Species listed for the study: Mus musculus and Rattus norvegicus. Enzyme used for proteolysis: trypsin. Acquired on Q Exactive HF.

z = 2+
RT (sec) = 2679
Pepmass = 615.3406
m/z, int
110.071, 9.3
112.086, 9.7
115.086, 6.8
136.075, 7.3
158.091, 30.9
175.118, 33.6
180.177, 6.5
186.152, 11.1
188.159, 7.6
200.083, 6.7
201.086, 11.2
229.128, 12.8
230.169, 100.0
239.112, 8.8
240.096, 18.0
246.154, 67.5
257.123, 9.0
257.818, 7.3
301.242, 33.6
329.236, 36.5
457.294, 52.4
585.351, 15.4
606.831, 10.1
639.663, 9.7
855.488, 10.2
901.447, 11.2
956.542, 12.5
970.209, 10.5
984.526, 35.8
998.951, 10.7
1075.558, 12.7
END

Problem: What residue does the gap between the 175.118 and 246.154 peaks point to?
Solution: The residue mass of alanine (A) is 71.037, which matches the gap of 71.036.

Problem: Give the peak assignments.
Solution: y1 = 175.118 | y2 = 246.154 | y8 = 901.447 | b1 = 329.236 | b2 = 457.294 | b3 = 585.351 | b6 = 855.488 | b7 = 984.526 | y1-NH3 = 158.091 | y2-NH3 = 229.128 | a1 = 301.242 | prec-NH3^2 = 606.831 | int(AE) = 201.086 | int(QQ) = 257.123 | imm. R-NH3 = 112.086 | tag ion = 230.169

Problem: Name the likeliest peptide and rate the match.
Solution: (tmt)-VQQQAAEAR (99%)

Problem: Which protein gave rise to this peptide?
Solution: Large ribosomal subunit protein mL64 (Gadd45gip1, Q5XJW2, Rattus norvegicus), residues 105 to 113.

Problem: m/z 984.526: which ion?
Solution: Peak m/z 984.526 -> b7: the first 7 residues (VQQQAAE), charge 1+.

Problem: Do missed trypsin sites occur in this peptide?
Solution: No.

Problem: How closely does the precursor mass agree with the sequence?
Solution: Against the calculated m/z of 615.3436, the error is -4.9 ppm.